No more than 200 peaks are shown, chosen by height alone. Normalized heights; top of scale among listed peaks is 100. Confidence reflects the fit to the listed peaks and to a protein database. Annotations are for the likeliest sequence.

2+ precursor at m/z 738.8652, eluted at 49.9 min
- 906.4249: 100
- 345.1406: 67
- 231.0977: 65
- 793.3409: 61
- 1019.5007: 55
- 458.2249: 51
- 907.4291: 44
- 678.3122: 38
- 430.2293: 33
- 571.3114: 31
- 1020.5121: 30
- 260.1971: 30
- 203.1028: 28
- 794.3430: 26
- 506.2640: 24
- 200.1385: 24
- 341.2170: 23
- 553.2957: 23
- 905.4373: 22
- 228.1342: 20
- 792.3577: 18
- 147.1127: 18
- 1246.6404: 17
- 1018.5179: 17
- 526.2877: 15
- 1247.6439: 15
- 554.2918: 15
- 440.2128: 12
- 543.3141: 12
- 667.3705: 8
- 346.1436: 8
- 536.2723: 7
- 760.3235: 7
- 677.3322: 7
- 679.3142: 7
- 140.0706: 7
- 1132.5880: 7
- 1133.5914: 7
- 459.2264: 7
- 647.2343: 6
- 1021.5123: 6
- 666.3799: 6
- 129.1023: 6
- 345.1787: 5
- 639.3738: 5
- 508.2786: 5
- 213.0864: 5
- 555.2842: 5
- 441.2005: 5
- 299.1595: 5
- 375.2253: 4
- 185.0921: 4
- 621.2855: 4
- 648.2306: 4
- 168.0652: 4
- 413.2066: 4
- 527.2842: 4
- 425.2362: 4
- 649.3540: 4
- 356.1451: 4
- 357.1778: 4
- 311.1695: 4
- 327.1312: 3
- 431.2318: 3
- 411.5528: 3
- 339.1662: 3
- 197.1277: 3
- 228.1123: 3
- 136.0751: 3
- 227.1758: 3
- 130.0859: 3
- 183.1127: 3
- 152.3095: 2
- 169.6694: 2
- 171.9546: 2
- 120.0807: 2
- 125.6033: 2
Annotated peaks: 147.1127 (y1 +K), 260.1971 (y2 +I), 375.2253 (y3 +D), 506.2640 (y4 +M), 621.2855 (y5 +N[Deamidated]), 678.3122 (y6 +G), 793.3409 (y7 +D), 906.4249 (y8 +L), 1019.5007 (y9 +L), 1132.5880 (y10 +L), 1246.6404 (y11 +N), 231.0977 (b2 +TE), 345.1406 (b3 +N), 458.2249 (b4 +L), 571.3114 (b5 +L), 129.1023 (y1-H2O), 130.0859 (y1-NH3), 213.0864 (b2-H2O), 327.1312 (b3-H2O), 440.2128 (b4-H2O), 441.2005 (b4-NH3), 553.2957 (b5-H2O), 666.3799 (b6-H2O), 667.3705 (b6-NH3), 203.1028 (a2), 430.2293 (a4), 543.3141 (a5), 200.1385 (NL-CO internal), 227.1758 (LL internal), 228.1342 (NL internal), 339.1662 (ENL-H2O internal), 341.2170 (NLL internal), 357.1778 (ENL internal), 346.1436 (b3 iso1), 431.2318 (a4 iso1), 459.2264 (b4 iso1), 679.3142 (y6 iso1), 794.3430 (y7 iso1), 907.4291 (y8 iso1), 1020.5121 (y9 iso1), 1021.5123 (y9 iso2), 1133.5914 (y10 iso1), 1247.6439 (y11 iso1)
Matches:
1. TENLLLDGN[Deamidated]MDIK, 0.99
Intensity explained: 82%
Bonds covered: 11 of 12
Protein's organism: Homo sapiens
Measured neutral mass: 1475.716 Da

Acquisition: organism=Homo sapiens. The proteins had been digested by trypsin. These are HCD spectra.